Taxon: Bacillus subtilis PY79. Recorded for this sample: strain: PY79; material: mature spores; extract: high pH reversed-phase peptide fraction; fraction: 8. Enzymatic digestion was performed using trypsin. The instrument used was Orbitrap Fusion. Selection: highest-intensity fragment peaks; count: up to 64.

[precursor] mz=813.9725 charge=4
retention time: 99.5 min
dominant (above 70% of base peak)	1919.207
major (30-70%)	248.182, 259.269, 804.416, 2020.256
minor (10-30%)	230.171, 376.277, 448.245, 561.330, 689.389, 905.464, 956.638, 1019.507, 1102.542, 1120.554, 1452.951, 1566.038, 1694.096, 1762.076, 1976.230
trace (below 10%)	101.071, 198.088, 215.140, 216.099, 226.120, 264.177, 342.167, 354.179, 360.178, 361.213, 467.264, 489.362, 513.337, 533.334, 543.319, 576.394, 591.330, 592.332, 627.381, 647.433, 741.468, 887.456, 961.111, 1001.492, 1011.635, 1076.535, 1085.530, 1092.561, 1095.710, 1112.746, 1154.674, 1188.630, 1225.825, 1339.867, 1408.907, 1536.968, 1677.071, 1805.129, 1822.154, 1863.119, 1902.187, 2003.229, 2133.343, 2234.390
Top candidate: (tmt)-MSIQDTNTITPQQLINIRPVIASIK(tmt)
Posterior probability: 99%
Other possibilities: none found
Mods: a TMT 6/10/11-plex tag on the N-terminus and a TMT 6/10/11-plex tag on K25 | Explained intensity: 75% | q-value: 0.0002 | Protein match: DNA-directed RNA polymerase subunit beta (rpoB, P37870) | Residues: 435-459 | Protein's organism: Bacillus subtilis | Observed mass: 3251.861 Da
Ion assignments: 101.071 = Imm-Q | 198.088 = internal TN-H2O | 215.140 = internal TI | 216.099 = internal TN | 226.120 = internal PQ | 230.171 = intact tag | 354.179 = internal PQQ | 361.213 = b1 | 376.277 = y1 | 448.245 = b2 | 467.264 = internal PQQL | 489.362 = y2 | 533.334 = a3 | 543.319 = b3-H2O | 561.330 = b3 | 576.394 = y3 | 647.433 = y4 | 689.389 = b4 | 804.416 = b5 | 887.456 = b6-H2O | 905.464 = b6 | 956.638 = y7 | 1001.492 = b7-H2O | 1019.507 = b7 | 1092.561 = a8 | 1095.710 = y8-NH3 | 1102.542 = b8-H2O | 1112.746 = y8 | 1120.554 = b8 | 1225.825 = y9 | 1339.867 = y10 | 1452.951 = y11 | 1566.038 = y12 | 1677.071 = y13-NH3 | 1694.096 = y13 | 1805.129 = y14-NH3 | 1822.154 = y14 | 1902.187 = y15-NH3 | 1919.207 = y15 | 2003.229 = y16-NH3 | 2020.256 = y16 | 2133.343 = y17 | 2234.390 = y18